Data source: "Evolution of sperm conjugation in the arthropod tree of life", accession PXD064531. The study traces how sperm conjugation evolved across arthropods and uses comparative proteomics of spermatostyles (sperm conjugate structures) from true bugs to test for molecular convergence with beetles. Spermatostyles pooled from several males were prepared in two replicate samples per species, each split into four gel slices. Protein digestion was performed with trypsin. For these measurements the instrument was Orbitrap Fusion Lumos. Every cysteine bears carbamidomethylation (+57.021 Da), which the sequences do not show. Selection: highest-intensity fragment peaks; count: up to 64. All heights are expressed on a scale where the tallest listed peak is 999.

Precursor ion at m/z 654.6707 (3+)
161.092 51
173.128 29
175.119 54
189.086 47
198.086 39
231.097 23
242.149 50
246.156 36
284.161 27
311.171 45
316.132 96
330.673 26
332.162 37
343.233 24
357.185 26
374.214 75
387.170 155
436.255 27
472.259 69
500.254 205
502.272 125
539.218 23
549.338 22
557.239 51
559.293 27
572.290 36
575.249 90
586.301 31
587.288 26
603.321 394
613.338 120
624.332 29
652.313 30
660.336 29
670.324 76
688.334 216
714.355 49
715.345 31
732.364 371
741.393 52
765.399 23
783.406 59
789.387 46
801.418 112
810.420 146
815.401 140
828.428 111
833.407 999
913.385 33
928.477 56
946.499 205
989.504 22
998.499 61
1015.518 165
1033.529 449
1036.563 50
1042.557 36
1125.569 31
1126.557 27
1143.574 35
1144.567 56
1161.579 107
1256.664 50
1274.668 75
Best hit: TSPAM[+15.9949]AILQSLTETQQAR
Confidence: high
Next best: none in contention
Modifications: oxidation on M5
Formula: C81H140N24O30S
Calculated monoisotopic mass: 1960.9888 Da
Mass error: +0.8 ppm
Explained intensity: 83%
Annotated peaks:
161.092 51 a2
173.128 29 ?
175.119 54 y1
189.086 47 b2
198.086 39 ?
231.097 23 int. TE
242.149 50 int. LQ
246.156 36 y2
284.161 27 ?
311.171 45 ?
316.132 96 int. PAM[+15.9949]
330.673 26 ?
332.162 37 int. M[+15.9949]AI
343.233 24 ?
357.185 26 y3-NH3
374.214 75 y3
387.170 155 int. PAM[+15.9949]A
436.255 27 ?
472.259 69 ?
500.254 205 int. PAM[+15.9949]AI
502.272 125 y4
539.218 23 ?
549.338 22 ?
557.239 51 b6-H2O
559.293 27 ?
572.290 36 y10-H2O^2
575.249 90 b6
586.301 31 ?
587.288 26 ?
603.321 394 y5
613.338 120 int. PAM[+15.9949]AIL
624.332 29 b7-CH4SO
652.313 30 ?
660.336 29 a7
670.324 76 b7-H2O
688.334 216 b7
714.355 49 y6-H2O
715.345 31 ?
732.364 371 y6
741.393 52 ?
765.399 23 ?
783.406 59 b8-H2O
789.387 46 ?
801.418 112 b8
810.420 146 ?
815.401 140 y7-H2O
828.428 111 ?
833.407 999 y7
913.385 33 ?
928.477 56 y8-H2O
946.499 205 y8
989.504 22 ?
998.499 61 b10-H2O
1015.518 165 y9-H2O
1033.529 449 y9
1036.563 50 ?
1042.557 36 ?
1125.569 31 ?
1126.557 27 ?
1143.574 35 y10-H2O
1144.567 56 y10-NH3
1161.579 107 y10
1256.664 50 y11-H2O
1274.668 75 y11